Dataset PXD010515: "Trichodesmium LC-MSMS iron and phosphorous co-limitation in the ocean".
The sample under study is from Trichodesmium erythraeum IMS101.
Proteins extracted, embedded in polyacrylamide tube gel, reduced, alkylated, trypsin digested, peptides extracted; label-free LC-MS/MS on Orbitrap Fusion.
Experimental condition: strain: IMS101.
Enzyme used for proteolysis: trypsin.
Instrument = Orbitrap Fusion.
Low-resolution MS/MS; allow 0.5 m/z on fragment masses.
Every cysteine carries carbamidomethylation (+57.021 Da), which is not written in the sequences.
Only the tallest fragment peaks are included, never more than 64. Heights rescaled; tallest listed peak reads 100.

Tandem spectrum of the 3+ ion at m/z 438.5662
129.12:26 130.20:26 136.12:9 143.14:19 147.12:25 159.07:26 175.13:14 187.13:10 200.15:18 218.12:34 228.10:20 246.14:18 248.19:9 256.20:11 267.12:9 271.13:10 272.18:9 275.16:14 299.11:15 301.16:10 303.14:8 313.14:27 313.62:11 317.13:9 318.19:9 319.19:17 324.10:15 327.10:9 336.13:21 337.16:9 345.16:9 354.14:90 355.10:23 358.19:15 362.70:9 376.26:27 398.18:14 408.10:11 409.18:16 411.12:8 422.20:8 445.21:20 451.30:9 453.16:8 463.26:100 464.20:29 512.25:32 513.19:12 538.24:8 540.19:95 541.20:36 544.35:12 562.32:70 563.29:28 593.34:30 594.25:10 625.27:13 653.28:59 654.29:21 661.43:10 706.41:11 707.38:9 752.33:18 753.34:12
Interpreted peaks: 147.12: y1 +K; 218.12: y2 +A; 319.19: y3 +T; 376.26: y4 +G; 463.26: y5 +S; 562.32: y6 +V; 661.43: y7 +V; 354.14: b3 +SEH; 540.19: b4 +W; 653.28: b5 +I; 752.33: b6 +V; 129.12: y1-H2O; 200.15: y2-H2O; 301.16: y3-H2O; 358.19: y4-H2O; 445.21: y5-H2O; 336.13: b3-H2O; 512.25: a4; 159.07: immonium W; 355.10: b3 isotope; 464.20: y5 isotope; 541.20: b4 isotope; 563.29: y6 isotope; 654.29: b5 isotope
First choice: SEHWIVVSGTAK (confidence 99%)
Monoisotopic mass: 1312.6776 Da; Mass error: -0.6 ppm; Cleavages seen: 9 of 11; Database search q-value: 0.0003; Protein match: Mannose-6-phosphate isomerase, type II (Tery_4760, Q10VL0)